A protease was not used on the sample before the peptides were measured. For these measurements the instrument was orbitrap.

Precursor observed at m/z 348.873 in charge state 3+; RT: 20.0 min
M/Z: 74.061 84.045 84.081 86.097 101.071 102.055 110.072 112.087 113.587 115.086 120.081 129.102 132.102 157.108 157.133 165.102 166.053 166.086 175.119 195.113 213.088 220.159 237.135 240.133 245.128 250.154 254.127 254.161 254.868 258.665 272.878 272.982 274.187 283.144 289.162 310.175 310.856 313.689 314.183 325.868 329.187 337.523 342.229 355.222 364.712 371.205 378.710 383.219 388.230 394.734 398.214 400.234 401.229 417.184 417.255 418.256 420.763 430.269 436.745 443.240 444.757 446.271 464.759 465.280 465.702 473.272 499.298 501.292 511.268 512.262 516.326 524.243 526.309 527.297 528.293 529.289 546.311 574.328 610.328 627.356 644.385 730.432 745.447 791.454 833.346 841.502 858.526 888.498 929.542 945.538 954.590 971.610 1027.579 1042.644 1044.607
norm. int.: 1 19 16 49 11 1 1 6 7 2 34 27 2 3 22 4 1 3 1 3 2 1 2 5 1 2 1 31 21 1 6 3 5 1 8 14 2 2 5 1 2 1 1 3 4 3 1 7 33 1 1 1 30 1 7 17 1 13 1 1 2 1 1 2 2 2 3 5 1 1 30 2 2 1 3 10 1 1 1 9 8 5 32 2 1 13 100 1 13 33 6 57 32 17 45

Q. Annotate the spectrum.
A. 274.187: y(2) +RV, 388.230: y(3) +N, 516.326: y(4) +K, 258.665: y(4)++, 644.385: y(5) +Q, 791.454: y(6) +F, 888.498: y(7) +P, 444.757: y(7)++, 254.161: b(2) +RP, 401.229: b(3) +F, 529.289: b(4) +Q, 371.205: y(3)-NH3, 499.298: y(4)-NH3, 250.154: y(4)-NH3++, 627.356: y(5)-NH3, 314.183: y(5)-NH3++, 237.135: b(2)-NH3, 383.219: b(3)-H2O, 511.268: b(4)-H2O, 512.262: b(4)-NH3, 501.292: a(4), 1044.607: precursor, 84.045: imm Q-NH3, 84.081: imm K-NH3, 101.071: imm Q, 112.087: imm R-NH3, 120.081: imm F

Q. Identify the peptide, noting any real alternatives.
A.
#1 RPFQKNRV, probability 0.99

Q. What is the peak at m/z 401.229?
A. For m/z 401.229, the assignment is b(3): the first 3 residues (RPF), charge 1+.

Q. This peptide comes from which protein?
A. La-related protein 4 (LARP4, Q71RC2), residues 368 to 375.

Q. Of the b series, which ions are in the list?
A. b2, b3 and b4.